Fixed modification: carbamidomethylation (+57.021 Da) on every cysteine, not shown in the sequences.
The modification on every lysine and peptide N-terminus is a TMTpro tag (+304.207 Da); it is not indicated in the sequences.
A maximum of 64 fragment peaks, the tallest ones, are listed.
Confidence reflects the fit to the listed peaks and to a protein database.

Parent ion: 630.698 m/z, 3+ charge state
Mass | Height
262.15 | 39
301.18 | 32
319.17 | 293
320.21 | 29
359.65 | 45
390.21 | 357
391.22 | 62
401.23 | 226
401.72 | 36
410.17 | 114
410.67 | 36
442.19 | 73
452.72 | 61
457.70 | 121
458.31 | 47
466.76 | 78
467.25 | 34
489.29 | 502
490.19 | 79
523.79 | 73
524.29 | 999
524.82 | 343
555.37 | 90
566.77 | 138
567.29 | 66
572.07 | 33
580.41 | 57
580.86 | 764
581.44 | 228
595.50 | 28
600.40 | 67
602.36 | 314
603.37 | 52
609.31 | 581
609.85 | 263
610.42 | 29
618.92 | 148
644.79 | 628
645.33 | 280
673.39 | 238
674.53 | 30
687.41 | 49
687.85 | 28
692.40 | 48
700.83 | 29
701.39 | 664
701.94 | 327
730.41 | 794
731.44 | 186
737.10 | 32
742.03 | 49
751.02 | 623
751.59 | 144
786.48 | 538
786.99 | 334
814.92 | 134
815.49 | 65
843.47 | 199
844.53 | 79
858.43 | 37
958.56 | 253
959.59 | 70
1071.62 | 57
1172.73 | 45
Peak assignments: 262.15 [y2], 319.17 [y3], 390.21 [y4], 489.29 [y5], 602.36 [y6], 673.39 [y7], 730.41 [y8], 843.47 [y9], 958.56 [y10], 1071.62 [y11], 1172.73 [y12], 442.19 [b1], 555.37 [b2], 410.17 [b4^2], 466.76 [b5^2], 524.29 [b6^2], 580.86 [b7^2], 609.31 [b8^2], 644.79 [b9^2], 701.39 [b10^2], 751.02 [b11^2], 786.48 [b12^2], 814.92 [b13^2], 858.43 [b14^2], 301.18 [y3-H2O], 600.40 [b8-H2O^2], 692.40 [b10-H2O^2], 742.03 [b11-H2O^2], 391.22 [y4+i], 490.19 [y5+i], 603.37 [y6+i], 674.53 [y7+i], 731.44 [y8+i], 844.53 [y9+i], 959.59 [y10+i]
Call: HLYTLDLGALVAGSR
Confidence: almost certain
Modified residues: only the fixed ones; Chemical formula: C79[13C]7H141N21[15N]2O24; Theoretical neutral mass: 1889.0695 Da; Matched intensity: 73%; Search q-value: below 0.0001

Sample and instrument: Derived from Streptomyces formicae. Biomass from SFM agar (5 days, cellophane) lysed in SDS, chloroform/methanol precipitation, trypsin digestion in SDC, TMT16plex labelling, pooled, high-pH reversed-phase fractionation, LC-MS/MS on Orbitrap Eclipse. The sample: material: whole-cell biomass; medium: SFM agar; time: 5 days growth. Digestion protease: trypsin. Precursors were fragmented using CID; instrument: Orbitrap Eclipse. MS2 resolution: low (0.5 m/z tolerance).